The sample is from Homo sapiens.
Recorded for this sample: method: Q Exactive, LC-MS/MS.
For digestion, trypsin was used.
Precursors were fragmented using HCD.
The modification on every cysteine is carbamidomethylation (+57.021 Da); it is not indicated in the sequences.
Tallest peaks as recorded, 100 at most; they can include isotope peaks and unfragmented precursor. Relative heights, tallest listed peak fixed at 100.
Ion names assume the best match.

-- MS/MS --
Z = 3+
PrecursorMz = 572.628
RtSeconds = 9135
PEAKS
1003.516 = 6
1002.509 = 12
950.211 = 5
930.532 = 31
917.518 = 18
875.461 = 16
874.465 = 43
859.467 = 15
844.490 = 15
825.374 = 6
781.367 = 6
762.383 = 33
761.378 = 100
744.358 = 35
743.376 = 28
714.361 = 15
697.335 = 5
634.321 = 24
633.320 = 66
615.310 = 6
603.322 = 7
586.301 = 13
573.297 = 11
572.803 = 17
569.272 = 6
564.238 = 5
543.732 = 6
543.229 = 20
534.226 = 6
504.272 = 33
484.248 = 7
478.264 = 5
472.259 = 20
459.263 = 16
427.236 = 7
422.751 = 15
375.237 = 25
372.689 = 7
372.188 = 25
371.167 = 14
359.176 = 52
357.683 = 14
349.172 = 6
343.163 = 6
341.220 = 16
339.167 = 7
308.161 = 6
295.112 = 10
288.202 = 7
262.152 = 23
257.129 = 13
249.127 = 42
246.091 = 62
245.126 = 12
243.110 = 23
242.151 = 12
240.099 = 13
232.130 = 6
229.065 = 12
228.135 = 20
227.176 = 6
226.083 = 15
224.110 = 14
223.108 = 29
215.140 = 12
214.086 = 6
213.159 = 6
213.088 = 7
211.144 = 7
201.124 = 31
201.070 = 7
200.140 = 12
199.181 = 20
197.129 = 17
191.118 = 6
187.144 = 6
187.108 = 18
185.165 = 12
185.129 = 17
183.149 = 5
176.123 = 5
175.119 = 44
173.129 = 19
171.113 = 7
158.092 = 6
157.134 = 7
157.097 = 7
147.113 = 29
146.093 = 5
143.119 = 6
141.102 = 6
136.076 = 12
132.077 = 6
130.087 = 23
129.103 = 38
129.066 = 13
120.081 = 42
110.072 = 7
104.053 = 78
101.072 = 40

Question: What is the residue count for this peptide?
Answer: Number of residues: 14.

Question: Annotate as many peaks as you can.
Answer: y1 +R 175.119 | y2 +S 262.152 | y3 +L 375.237 | y4 +E 504.272 | y5 +E 633.320 | y6 +Q 761.378 | y7 +I 874.465 | b2 +MN 246.091 | b3 +L 359.176 | b4 +L 472.259 | b5 +N 586.301 | b6 +Q 714.361 | y1-NH3 158.092 | y2-NH3 245.126 | y5-H2O 615.310 | y5-H2O(2+) 308.161 | y6-H2O 743.376 | y6-NH3 744.358 | y6-H2O(2+) 372.188 | b2-NH3 229.065 | b5-NH3 569.272 | b6-NH3 697.335 | internal-LS-CO 173.129 | internal-LL-CO 199.181 | internal-NL-CO 200.140 | internal-LS 201.124 | internal-LL 227.176 | internal-NL 228.135 | internal-QI 242.151 | internal-NQ 243.110 | internal-NLL 341.220 | internal-NQQ 371.167 | internal-LNQQ 484.248 | immonium Q 101.072 | immonium M 104.053 | y1 iso1 176.123 | y6-H2O(2+) iso1 372.689 | y5 iso1 634.321 | y6 iso1 762.383 | y7 iso1 875.461

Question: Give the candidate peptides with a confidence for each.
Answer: MNLLNQQIQEELSR [0.90]

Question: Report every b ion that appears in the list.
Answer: b2, b3, b4, b5 and b6.